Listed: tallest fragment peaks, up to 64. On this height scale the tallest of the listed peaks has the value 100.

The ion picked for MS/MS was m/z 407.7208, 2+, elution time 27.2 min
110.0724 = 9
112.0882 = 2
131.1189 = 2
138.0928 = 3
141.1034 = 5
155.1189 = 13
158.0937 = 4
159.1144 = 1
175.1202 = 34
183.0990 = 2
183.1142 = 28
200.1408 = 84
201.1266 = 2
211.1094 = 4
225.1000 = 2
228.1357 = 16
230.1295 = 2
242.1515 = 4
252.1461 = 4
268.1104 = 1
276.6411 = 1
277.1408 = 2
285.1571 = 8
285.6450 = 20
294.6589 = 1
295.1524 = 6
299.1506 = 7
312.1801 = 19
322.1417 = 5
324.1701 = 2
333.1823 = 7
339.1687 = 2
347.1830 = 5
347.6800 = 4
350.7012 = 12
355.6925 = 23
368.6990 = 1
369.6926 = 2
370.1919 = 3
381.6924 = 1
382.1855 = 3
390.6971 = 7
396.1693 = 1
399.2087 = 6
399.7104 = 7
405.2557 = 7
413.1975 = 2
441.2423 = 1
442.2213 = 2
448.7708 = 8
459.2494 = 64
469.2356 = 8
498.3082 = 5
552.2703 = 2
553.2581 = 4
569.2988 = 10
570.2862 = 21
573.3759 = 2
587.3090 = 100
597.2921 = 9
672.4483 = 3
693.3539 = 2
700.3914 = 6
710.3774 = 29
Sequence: NLQFHR 99%
Modifications: none | Theoretical neutral mass: 813.4246 Da | Mass error: +3.0 ppm | Backbone bonds with an ion: 5 of 5 | Source protein: 4-hydroxyphenylpyruvate dioxygenase (HPD, P32754) | Residues: 203-208 | Protein's organism: Homo sapiens | Neutral mass: 813.427 Da
Ions assigned:
mz,ion
110.0724,immonium H
112.0882,immonium R-17
158.0937,y1-17
175.1202,y1
200.1408,a2
211.1094,b2-17
228.1357,b2
242.1515,internal LQ
285.6450,y4-17^2
295.1524,y2-17
312.1801,y2
339.1687,b3-17
350.7012,y5^2
399.2087,precursor-17^2
413.1975,internal QFH
441.2423,y3-18
442.2213,y3-17
459.2494,y3
569.2988,y4-18
570.2862,y4-17
587.3090,y4
700.3914,y5

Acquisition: The sample was taken from Homo sapiens. The peptides come from proteins digested with trypsin. Which fragmentation method? HCD.